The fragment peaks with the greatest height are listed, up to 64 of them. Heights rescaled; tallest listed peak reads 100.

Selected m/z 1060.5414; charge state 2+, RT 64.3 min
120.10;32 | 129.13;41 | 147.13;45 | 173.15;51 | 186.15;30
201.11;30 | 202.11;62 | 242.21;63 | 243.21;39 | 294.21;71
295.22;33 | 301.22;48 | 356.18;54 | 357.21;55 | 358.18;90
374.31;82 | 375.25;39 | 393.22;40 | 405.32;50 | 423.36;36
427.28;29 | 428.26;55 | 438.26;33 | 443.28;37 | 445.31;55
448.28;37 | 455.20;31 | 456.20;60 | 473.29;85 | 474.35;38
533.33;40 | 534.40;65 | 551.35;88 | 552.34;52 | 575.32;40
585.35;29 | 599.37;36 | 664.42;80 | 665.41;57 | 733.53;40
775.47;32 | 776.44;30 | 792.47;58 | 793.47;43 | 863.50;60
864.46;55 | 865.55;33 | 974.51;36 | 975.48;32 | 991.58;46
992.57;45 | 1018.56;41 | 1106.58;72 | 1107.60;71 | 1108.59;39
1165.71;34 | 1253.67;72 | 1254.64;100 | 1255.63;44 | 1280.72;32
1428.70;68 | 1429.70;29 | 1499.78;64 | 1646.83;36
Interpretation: LEDIQIQDFGEVGEVSITK
Conf.: 0.90
Not ruled out: none
Elemental formula: C93H150N22O34
Calculated monoisotopic mass: 2119.0685 Da
Error: -0.1 ppm
Explained intensity: 14%
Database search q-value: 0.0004
Protein's organism: Exaiptasia diaphana
Neutral mass: 2119.068 Da
Identified fragments:
imm(F)	120.10
y1-H2O	129.13
y1	147.13
b3	358.18
y4	448.28
b5	599.37
y7	733.53
y10	1018.56
y11	1165.71
y12	1280.72

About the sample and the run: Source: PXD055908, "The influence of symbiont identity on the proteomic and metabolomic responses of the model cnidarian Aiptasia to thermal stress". Species: Exaiptasia diaphana. Sample details: material: host tissue fraction (symbionts removed). The peptides result from digestion with trypsin. The spectra come from Orbitrap Fusion Lumos, and fragmentation was by HCD. Fragment masses are of low resolution, good to about 0.5 m/z.